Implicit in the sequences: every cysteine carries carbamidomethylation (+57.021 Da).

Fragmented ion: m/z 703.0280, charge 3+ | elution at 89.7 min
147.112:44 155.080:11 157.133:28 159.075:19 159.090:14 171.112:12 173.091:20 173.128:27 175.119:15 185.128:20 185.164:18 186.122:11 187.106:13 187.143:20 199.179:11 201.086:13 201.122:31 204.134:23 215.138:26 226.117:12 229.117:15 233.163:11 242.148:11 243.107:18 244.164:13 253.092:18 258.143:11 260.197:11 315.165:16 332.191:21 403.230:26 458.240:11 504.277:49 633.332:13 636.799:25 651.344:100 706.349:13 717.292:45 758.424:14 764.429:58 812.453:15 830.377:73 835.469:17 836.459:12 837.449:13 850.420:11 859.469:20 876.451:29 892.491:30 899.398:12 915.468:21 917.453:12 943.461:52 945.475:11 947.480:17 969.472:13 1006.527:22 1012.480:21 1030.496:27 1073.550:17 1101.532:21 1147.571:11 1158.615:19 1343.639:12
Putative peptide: AGMERGDLLSANGAIFTAQGK
Reliability: very strong
Lower-ranked matches: none
Modifications: none; Monoisotopic mass: 2106.0528 Da; Share of listed intensity explained: 68%; Observed mass: 2106.062 Da
Peak identities: 651.344 (y6), 830.377 (b8), 764.429 (y7), 943.461 (b9), 504.277 (y5), 717.292 (b7), 147.112 (y1), 201.122 (internal LS), 892.491 (y9), 157.133 (internal AI-CO), 173.128 (internal LS-CO), 1030.496 (b10), 403.230 (y4), 636.799 (b13++), 204.134 (y2), 1006.527 (y10), 332.191 (y3), 1101.532 (b11), 1012.480 (b10-H2O), 915.468 (y18-H2O++), 185.128 (internal AI), 173.091 (internal TA), 159.075 (internal SA), 243.107 (internal ANG), 835.469 (y8), 315.165 (y3-NH3), 229.117 (internal DL), 187.106 (y2-NH3), 633.332 (y6-H2O), 1343.639 (b14), 242.148 (internal GAI), 186.122 (y2-H2O), 155.080 (internal TA-H2O), 1147.571 (y12-NH3)

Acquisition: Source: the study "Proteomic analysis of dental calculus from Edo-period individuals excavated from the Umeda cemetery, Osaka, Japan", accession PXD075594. Recorded for this sample: organism: Homo sapiens; material: dental calculus (archaeological). The proteins had been digested by trypsin. Peptides were fragmented with HCD and the spectra were recorded on Q Exactive Plus.